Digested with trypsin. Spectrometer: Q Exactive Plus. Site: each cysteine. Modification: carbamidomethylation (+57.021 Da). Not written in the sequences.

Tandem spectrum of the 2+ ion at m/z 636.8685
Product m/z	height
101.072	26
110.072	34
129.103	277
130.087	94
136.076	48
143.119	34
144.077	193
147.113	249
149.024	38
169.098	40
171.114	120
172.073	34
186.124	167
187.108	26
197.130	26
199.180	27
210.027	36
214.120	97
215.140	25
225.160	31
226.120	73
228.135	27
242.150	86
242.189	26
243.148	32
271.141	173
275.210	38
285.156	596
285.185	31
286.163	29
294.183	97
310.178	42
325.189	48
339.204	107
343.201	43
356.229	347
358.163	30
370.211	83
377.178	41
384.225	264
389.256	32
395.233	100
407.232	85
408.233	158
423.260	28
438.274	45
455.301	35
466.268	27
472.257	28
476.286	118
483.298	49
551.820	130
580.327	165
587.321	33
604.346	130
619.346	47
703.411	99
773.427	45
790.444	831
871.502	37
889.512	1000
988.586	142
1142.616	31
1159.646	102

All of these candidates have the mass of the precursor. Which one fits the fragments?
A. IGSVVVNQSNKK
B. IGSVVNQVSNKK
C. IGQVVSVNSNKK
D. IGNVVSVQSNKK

D - IGNVVSVQSNKK.

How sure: firm
Ion assignments: 101.07 = imm(Q) | 129.10 = y1-H2O | 130.09 = y1-NH3 | 143.12 = a2 | 144.08 = internal GN-CO | 147.11 = y1 | 169.10 = internal VS-H2O | 171.11 = b2 | 172.07 = internal GN | 186.12 = internal NV-CO | 187.11 = internal VS | 214.12 = internal NV | 228.14 = internal VQ | 243.15 = internal NK | 271.14 = internal GNV | 275.21 = y2 | 285.16 = b3 | 343.20 = y6-H2O++ | 356.23 = a4 | 370.21 = internal GNVV | 384.23 = b4 | 389.26 = y3 | 455.30 = a5 | 466.27 = b5-NH3 | 476.29 = y4 | 483.30 = b5 | 551.82 = y10++ | 580.33 = y11++ | 587.32 = y5-NH3 | 604.35 = y5 | 703.41 = y6 | 773.43 = y7-NH3 | 790.44 = y7 | 871.50 = y8-H2O | 889.51 = y8 | 988.59 = y9 | 1142.62 = y11-NH3 | 1159.65 = y11